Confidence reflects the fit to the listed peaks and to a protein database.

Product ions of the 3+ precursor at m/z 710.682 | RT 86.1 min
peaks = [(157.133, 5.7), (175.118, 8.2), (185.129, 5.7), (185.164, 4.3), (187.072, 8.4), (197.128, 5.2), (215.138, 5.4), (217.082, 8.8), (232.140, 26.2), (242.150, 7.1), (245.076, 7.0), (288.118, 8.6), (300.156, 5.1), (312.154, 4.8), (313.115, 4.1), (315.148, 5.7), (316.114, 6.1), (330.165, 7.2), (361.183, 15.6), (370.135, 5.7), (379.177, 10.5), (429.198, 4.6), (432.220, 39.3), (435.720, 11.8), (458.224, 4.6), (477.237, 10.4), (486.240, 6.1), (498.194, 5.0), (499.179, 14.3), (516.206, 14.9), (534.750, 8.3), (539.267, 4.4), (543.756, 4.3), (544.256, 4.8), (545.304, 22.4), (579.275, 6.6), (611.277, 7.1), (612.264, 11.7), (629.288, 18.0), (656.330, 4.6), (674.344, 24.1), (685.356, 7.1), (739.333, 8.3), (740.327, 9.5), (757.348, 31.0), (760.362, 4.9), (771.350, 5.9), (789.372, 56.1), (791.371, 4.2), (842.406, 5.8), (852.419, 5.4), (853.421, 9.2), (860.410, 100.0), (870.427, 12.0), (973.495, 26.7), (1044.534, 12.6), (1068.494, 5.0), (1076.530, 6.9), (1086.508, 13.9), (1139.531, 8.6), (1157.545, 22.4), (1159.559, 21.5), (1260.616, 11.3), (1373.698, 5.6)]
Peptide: QGSGGEIQLTDAIADEIAEGR
P(correct): 99%
Chemical formula: C87H144N26O36; Matched intensity: 85%; Backbone bonds with an ion: 15 of 20; Source protein: UTP--glucose-1-phosphate uridylyltransferase (Pden_2297, A1B4E4)
Identified fragments: AI-CO internal at 157.133; y1+ at 175.118; AI internal at 185.129; GE internal at 187.072; LT-H2O internal at 197.128; LT internal at 215.138; TD internal at 217.082; y2+ at 232.140; IQ internal at 242.150; DE internal at 245.076; TDA internal at 288.118; GEI internal at 300.156; LTD-H2O internal at 312.154; b4-NH3+ at 313.115; ADE internal at 316.114; LTD internal at 330.165; y3+ at 361.183; b5-NH3+ at 370.135; IADE internal at 429.198; y4+ at 432.220; QLTD internal at 458.224; b6-H2O+ at 498.194; b6-NH3+ at 499.179; b6+ at 516.206; y5+ at 545.304; b7-H2O+ at 611.277; b7-NH3+ at 612.264; b7+ at 629.288; y6-H2O+ at 656.330; y6+ at 674.344; b8-H2O+ at 739.333; b8-NH3+ at 740.327; b8+ at 757.348; y7+ at 789.372; y8-H2O+ at 842.406; b9-H2O+ at 852.419; y8+ at 860.410; b9+ at 870.427; y9+ at 973.495; y10+ at 1044.534; b11-H2O+ at 1068.494; b11+ at 1086.508; b12-H2O+ at 1139.531; b12+ at 1157.545; y11+ at 1159.559; y12+ at 1260.616; y13+ at 1373.698

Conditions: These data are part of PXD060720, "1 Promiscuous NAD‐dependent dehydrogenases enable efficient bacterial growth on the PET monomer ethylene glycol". The specimen is from Paracoccus denitrificans SD1. The sample: material: cells. The digest was prepared with trypsin. Which instrument and fragmentation? Orbitrap Exploris 480 and HCD.